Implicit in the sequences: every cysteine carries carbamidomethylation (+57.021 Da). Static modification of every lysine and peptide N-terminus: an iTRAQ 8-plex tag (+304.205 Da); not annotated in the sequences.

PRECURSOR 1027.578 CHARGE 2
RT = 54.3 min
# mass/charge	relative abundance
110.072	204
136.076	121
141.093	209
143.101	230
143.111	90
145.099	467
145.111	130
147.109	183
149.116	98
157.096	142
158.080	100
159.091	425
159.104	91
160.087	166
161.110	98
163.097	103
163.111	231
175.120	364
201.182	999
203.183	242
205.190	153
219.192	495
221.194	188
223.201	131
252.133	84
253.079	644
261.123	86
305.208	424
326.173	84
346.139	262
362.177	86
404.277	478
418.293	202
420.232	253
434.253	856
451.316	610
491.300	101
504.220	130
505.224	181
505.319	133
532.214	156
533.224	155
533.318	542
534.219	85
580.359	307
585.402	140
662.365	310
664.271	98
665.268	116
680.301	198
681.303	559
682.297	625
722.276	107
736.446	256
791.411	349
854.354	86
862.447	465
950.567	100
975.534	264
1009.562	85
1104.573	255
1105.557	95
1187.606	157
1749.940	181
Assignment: EVEEALETLGVEK (0.99)
Explained intensity: 29%
Backbone bonds with an ion: 10 of 12
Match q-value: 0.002
From protein: Mitochondrial proton/calcium exchanger protein (C7M84_021483, A0A423S9H9)
Location: 580-592
Measured neutral mass: 2053.141 Da
Order taken from the database: T8-L9, G10-V11
Peak assignments: b1+ = 434.25 | y1+ = 451.32 | b2+ = 533.32 | b5+ = 862.45 | b4+ = 791.41 | b3+ = 662.37 | y2+ = 580.36 | b6+ = 975.53 | y4+ = 736.45 | b7+ = 1104.57 | b8-H2O+ = 1187.61 | a2+ = 505.32 | y6+ = 950.57

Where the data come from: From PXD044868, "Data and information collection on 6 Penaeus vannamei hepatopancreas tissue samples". Sample from Penaeus vannamei. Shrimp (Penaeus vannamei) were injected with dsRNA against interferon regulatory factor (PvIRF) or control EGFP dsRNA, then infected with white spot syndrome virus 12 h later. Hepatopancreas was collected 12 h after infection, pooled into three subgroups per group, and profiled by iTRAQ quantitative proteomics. Sample details: material: hepatopancreas; treatment: white spot syndrome virus infection; time: 12 h post infection. Enzymatic digestion was performed using trypsin. Analysis was carried out on Q Exactive HF.